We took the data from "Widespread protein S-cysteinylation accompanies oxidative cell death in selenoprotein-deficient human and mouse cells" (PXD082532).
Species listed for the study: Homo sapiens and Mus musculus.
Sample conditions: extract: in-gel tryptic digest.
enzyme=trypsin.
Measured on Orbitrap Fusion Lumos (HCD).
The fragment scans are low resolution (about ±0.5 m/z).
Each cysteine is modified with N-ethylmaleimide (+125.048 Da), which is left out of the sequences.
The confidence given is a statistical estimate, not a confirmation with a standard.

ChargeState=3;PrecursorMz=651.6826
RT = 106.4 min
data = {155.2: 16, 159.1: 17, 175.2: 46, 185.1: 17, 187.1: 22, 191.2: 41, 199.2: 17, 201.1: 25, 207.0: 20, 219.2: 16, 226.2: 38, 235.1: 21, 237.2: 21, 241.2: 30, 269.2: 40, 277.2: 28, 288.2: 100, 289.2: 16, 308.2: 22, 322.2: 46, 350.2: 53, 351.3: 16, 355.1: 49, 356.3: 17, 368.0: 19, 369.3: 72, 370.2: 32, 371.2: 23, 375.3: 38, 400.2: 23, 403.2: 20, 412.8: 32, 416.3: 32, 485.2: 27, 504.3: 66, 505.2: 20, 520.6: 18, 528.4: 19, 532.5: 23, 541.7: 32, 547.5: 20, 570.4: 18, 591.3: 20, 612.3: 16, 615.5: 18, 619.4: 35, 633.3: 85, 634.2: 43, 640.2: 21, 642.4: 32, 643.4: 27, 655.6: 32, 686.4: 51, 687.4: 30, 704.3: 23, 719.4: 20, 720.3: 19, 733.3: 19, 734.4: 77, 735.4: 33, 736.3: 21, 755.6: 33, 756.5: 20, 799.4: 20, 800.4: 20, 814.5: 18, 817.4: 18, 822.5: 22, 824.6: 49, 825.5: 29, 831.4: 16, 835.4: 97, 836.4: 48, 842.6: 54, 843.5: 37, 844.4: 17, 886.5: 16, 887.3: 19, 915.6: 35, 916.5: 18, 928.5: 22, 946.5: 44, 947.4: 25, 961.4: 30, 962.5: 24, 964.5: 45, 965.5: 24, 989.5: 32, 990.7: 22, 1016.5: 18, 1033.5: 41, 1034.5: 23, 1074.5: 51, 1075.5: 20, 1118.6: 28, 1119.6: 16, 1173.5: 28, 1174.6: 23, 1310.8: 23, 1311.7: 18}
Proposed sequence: [Delta:H(2)C(2)]-KLFIGGLSFETTEESLR (confidence 75%)
Peak labels: 175.2: y1 +R, 288.2: y2 +L, 375.3: y3 +S, 504.3: y4 +E, 633.3: y5 +E, 734.4: y6 +T, 368.0: y6(2+), 835.4: y7 +T, 964.5: y8 +E, 155.2: b1 +[Delta:H(2)C(2)]-K, 528.4: b4 +LFI, 642.4: b6 +GG, 755.6: b7 +L, 842.6: b8 +S, 989.5: b9 +F, 1118.6: b10 +E, 505.2: y4 13C, 634.2: y5 13C, 735.4: y6 13C, 756.5: b7 13C, 836.4: y7 13C, 965.5: y8 13C, 990.7: b9 13C, 1119.6: b10 13C